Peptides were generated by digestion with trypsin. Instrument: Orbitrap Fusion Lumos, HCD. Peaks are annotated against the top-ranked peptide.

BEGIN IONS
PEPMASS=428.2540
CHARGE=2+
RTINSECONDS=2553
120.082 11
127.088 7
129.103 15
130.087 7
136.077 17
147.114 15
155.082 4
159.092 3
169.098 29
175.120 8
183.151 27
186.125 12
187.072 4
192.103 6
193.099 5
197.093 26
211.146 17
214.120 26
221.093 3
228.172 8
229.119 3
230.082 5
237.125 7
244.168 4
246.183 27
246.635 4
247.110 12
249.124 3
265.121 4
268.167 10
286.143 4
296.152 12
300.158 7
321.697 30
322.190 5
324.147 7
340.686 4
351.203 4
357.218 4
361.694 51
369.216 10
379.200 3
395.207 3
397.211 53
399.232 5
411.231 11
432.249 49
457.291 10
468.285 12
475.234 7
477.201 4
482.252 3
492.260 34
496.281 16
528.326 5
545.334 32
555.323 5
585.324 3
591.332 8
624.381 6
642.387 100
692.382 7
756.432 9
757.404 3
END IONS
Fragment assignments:
129.103  y1-H2O
130.087  y1-NH3
147.114  y1
183.151  internal PL-CO
186.125  a2
187.072  internal GE
197.093  b2-NH3
211.146  internal PL
214.120  b2
228.172  y2-H2O
229.119  internal EV
246.183  y2
268.167  internal PLG
286.143  internal GEV
300.158  internal LGE
321.697  y6++
357.218  y3-H2O
397.211  internal PLGE
432.249  y4
496.281  internal PLGEV
545.334  y5
624.381  y6-H2O
642.387  y6
756.432  y7
Proposed sequence: VNPLGEVK (0.99)
Modified residues: none
Chemical formula: C38H66N10O12
Share of listed intensity explained: 59%
Bonds covered: 6 of 7
Neutral mass: 854.493 Da